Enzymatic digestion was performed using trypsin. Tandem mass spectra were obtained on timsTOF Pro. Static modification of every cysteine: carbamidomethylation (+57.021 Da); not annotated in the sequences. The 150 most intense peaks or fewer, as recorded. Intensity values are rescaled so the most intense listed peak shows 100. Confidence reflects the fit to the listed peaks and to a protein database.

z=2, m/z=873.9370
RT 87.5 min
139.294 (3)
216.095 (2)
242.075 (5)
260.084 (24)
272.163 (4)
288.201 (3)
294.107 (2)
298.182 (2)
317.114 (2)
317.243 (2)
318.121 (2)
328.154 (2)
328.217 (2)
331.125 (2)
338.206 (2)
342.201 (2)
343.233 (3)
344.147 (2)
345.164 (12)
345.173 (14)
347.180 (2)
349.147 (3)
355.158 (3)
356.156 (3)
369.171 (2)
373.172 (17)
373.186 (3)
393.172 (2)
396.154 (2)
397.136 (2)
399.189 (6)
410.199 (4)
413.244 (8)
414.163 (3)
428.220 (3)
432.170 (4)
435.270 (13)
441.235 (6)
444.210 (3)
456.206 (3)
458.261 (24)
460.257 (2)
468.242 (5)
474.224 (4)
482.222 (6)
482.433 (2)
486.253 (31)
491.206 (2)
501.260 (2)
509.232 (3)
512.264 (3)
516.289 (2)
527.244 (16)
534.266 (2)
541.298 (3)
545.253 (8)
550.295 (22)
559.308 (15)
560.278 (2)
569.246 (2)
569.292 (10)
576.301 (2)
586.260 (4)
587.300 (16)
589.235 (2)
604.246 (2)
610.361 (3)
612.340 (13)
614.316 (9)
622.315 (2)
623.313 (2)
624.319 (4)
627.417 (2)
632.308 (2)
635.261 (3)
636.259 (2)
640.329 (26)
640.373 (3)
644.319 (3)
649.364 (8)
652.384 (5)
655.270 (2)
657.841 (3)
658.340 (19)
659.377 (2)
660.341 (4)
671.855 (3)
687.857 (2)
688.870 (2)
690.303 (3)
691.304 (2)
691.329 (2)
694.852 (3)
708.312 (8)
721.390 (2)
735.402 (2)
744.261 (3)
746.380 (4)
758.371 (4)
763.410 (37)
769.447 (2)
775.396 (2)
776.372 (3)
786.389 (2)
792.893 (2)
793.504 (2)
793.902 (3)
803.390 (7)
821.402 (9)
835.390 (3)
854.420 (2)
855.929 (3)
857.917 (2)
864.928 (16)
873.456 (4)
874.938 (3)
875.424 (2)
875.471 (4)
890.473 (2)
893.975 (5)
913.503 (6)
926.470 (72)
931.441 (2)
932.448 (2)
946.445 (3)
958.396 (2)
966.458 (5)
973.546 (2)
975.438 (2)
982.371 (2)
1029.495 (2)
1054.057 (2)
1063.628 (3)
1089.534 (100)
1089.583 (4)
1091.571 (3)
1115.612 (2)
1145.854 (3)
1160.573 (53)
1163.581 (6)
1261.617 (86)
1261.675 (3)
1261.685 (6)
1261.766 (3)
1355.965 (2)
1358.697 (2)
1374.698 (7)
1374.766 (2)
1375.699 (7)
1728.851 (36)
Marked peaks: [(1089.534, "y8"), (1261.617, "y10"), (926.470, "y7"), (1160.573, "y9"), (763.410, "y6"), (486.253, "b5"), (640.329, "b7-H2O"), (458.261, "a5"), (260.084, "b3"), (550.295, "y4"), (658.340, "b7"), (373.172, "b4"), (587.300, "b6"), (864.928, "precursor-H2O²⁺"), (559.308, "a6"), (345.173, "a4"), (435.270, "y3"), (569.292, "b6-H2O"), (821.402, "b8"), (649.364, "y5"), (1374.698, "y11"), (1375.699, "y11 isotope"), (803.390, "b8-H2O"), (468.242, "b5-H2O"), (242.075, "b3-H2O"), (966.458, "b9-H2O"), (746.380, "y6-NH3"), (355.158, "b4-H2O"), (288.201, "y2"), (622.315, "y10-H2O²⁺"), (792.893, "y13-H2O²⁺"), (342.201, "int(DLL)"), (687.857, "y11²⁺")]
Sequences that fit: {"GSDLLTAYYNVDFLR": "99%"}
Molecular formula: C80H119N19O25 | Theoretical neutral mass: 1745.8625 Da | Precursor mass error: -1.7 ppm | Explained intensity: 62% | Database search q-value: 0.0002